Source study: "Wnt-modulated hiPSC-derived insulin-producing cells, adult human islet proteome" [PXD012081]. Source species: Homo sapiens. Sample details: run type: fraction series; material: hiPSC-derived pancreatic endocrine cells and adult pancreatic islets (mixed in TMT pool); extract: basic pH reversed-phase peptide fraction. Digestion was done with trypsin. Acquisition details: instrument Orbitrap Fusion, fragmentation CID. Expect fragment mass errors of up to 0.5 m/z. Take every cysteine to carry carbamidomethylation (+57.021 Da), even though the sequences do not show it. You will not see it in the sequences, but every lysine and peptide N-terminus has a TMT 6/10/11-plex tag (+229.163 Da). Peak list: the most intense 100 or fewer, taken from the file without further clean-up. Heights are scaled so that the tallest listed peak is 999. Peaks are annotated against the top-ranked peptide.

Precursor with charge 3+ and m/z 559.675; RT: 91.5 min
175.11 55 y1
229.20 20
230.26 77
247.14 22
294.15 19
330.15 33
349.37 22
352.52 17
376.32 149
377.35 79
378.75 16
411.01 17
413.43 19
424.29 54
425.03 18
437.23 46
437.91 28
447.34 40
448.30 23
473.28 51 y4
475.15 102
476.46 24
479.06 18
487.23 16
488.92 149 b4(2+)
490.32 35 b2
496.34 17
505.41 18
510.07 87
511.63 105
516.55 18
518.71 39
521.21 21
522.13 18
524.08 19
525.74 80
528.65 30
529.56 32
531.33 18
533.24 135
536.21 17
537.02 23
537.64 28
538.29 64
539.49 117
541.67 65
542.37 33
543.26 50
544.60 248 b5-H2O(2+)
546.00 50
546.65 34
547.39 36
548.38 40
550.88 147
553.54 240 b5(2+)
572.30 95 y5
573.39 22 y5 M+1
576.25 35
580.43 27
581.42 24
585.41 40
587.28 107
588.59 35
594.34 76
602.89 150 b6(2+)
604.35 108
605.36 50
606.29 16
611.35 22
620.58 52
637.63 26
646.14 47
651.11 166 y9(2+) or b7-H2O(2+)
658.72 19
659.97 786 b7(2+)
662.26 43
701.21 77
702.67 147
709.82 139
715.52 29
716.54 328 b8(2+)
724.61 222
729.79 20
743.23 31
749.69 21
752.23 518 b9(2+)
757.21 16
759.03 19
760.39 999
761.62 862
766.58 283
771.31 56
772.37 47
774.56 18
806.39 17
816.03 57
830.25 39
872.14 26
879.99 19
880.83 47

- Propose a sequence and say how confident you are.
  FLKEEVNIAR
How sure: firm, 99%